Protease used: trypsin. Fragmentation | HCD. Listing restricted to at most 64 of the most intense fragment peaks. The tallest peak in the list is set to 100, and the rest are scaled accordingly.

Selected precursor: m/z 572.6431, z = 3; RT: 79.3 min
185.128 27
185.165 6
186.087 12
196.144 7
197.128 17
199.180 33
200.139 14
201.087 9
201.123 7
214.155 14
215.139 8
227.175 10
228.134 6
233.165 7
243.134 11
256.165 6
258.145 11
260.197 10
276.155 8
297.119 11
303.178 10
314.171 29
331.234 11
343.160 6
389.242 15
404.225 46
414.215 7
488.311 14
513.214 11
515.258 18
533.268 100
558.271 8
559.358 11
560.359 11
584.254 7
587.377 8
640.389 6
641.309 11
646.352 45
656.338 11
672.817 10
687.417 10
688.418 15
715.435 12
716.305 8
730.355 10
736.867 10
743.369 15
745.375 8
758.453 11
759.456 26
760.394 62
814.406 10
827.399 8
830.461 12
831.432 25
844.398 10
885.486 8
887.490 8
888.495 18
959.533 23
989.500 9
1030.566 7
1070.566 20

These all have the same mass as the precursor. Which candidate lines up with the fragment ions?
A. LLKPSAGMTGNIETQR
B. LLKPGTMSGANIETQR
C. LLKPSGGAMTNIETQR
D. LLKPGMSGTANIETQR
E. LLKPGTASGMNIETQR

Choice D, LLKPGMSGTANIETQR. b and y ions that find a matching peak: 8 for A, 10 for B, 8 for C, 12 for D and 8 for E.

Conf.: 99%
Fragment matches: 303.178 is y2, 404.225 is y3, 533.268 is y4, 646.352 is y5, 760.394 is y6, 831.432 is y7, 989.500 is y9, 745.375 is y14²⁺, 227.175 is b2, 640.389 is b6, 885.486 is b9, 1070.566 is b11, 515.258 is y4-H2O, 743.369 is y6-NH3, 814.406 is y7-NH3, 672.817 is y13-NH3²⁺, 736.867 is y14-NH3²⁺, 199.180 is a2, 186.087 is int(AN), 200.139 is int(NI-CO), 215.139 is int(IE-CO), 228.134 is int(NI), 243.134 is int(IE), 414.215 is int(KPGM)
Likely interfering peptide: LAAEAQAVTLR, charge 2, m/z 571.83; its peaks: 185.128 is b2, 256.165 is b3, 559.358 is y5, 687.417 is y6, 758.453 is y7, 887.490 is y8